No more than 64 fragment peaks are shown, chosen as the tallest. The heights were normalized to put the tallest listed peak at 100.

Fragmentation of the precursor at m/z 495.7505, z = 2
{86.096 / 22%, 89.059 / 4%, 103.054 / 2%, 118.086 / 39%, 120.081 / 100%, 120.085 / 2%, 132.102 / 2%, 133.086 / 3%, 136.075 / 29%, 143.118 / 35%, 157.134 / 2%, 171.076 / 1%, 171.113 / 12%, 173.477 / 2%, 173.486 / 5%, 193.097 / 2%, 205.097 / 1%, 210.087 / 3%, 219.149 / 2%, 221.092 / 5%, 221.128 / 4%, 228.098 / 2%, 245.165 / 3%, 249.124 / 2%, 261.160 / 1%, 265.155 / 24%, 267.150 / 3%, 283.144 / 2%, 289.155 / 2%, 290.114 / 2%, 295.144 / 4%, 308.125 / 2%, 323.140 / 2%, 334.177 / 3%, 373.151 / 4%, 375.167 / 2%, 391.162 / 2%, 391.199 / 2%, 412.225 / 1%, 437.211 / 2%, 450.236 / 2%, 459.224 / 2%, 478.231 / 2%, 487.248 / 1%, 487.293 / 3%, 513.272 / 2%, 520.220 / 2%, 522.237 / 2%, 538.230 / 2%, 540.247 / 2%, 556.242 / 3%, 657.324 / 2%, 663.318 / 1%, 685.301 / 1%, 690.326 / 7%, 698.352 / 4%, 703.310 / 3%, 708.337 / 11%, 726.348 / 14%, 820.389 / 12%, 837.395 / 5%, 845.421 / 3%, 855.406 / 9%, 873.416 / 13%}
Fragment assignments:
Imm-F 120.081
y1+ 118.086
a2+ 143.118
Imm-Y 136.075
y2+ 265.155
Imm-L/I 86.096
b7+ 726.348
b8+ 873.416
y7+ 820.389
b2+ 171.113
b7-H2O+ 708.337
b8-H2O+ 855.406
internal-YG 221.092
internal-FF 295.144
a7+ 698.352
internal-TF-CO 221.128
a8+ 845.421
internal-FF-CO 267.150
b3+ 334.177
internal-TF 249.124
internal-YGS-H2O 290.114
b5+ 478.231
y4+ 513.272
b4+ 391.199
a5+ 450.236
y6+ 657.324
internal-YG-CO 193.097
internal-YGS 308.125
y3+ 412.225
Suggested sequence: GIYGSTFFV (near certain)
Chemical formula: C49H67N9O13
Calculated mass: 989.4858 Da
Error: +0.6 ppm
Cleavages seen: 7 of 8
Species: Homo sapiens
Order taken from the database: G1-I2

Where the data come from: Organism: Homo sapiens. Recorded for this sample: run type: fraction series; strain: SK-N-MC expressing HLA-A*02:01; material: cells; health: Ewing sarcoma; treatment: interferon gamma; dose: 100 IU/mL; time: 24 h; extract: HLA class I peptides (bb7.2 immunoprecipitation); fraction: 2. Data were acquired on peptides that had not been treated with a protease. Fragment spectra were generated by HCD and measured on Orbitrap Fusion.